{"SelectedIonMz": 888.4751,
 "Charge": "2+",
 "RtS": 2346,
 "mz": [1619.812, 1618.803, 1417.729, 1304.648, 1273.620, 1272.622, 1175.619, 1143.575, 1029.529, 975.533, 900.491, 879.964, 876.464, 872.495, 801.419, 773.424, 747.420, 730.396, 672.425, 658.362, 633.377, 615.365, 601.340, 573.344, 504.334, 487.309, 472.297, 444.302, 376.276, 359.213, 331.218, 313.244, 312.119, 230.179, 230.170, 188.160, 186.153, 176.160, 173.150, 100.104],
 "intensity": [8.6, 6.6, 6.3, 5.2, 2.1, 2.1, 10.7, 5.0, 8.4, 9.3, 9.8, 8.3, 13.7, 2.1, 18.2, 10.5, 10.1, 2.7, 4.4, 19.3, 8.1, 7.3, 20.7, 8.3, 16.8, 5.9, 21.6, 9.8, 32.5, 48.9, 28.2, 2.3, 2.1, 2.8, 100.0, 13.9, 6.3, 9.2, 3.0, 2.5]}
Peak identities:
mz,ion
376.276,y1 +K[TMT6plex]
504.334,y2 +Q
633.377,y3 +E
747.420,y4 +N
876.464,y5 +E
975.533,y6 +V
1175.619,y8 +GE[Methyl]
1304.648,y9 +E
1417.729,y10 +L
359.213,b1 +[TMT6plex]-E
472.297,b2 +L
601.340,b3 +E
658.362,b4 +G
801.419,b5 +E[Methyl]
900.491,b6 +V
1029.529,b7 +E
1143.575,b8 +N
1272.622,b9 +E
487.309,y2-NH3
615.365,y3-H2O
730.396,y4-NH3
331.218,a1
444.302,a2
573.344,a3
773.424,a5
872.495,a6
879.964,parent-NH3²⁺
230.170,intact tag
1273.620,b9 M+1
Putative IDs:
1. [TMT6plex]-ELEGE[Methyl]VENEQK[TMT6plex], 90%
Modifications: a TMT 6/10/11-plex tag on the N-terminus, methylation on E5 and a TMT 6/10/11-plex tag on K11; Formula: C70[13C]8H128N16[15N]2O28; Theoretical neutral mass: 1774.9355 Da; Intensity explained: 88%; Cleavages seen: 10 of 10

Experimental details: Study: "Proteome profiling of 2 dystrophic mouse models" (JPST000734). Sampled organism(s): Mus musculus. The peptides result from digestion with trypsin. The instrument was Q Exactive, and the fragmentation method was HCD.